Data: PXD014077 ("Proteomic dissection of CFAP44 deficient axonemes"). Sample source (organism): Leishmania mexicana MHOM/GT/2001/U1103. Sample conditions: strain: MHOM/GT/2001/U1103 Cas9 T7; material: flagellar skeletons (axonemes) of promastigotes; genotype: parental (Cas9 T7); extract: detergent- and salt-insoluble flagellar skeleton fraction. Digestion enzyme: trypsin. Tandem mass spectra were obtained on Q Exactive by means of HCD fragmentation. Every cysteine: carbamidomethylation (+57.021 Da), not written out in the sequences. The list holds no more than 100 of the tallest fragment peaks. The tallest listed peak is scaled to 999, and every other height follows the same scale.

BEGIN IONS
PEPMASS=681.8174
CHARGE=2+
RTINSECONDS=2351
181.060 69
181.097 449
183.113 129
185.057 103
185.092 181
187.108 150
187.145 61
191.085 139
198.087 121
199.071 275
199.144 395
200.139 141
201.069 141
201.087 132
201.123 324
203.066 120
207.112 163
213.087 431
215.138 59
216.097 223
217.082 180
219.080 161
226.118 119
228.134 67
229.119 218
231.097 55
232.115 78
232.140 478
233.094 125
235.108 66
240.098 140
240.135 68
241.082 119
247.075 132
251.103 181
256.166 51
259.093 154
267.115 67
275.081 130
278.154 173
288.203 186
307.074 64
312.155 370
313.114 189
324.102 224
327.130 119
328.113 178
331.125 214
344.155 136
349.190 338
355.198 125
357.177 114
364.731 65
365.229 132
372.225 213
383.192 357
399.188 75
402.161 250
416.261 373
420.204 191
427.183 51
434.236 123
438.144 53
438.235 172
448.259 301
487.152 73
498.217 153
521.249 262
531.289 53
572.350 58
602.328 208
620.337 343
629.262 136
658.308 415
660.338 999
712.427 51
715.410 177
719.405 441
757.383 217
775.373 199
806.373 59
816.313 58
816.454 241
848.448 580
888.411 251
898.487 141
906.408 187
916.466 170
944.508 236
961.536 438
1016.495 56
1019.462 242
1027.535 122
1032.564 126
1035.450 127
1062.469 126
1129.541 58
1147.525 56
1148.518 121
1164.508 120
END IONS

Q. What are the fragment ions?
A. {"b2": 199.144, "y2": 278.154, "y3": 349.190, "y4": 448.259, "y6": 660.338, "y7": 775.373, "y8": 906.408, "y9": 1035.450}

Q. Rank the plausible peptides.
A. VVEEMDPDVAMK
Est. probability: 0.99
Competing matches: none
Looks chimeric with: YCNLESQQMMVHTGMGR [z=3] - y2 232.140, b2 324.102, y4 420.204, b3 438.144, y5 521.249, y6 658.308, y7 757.383, y9 1019.462, y10 1147.525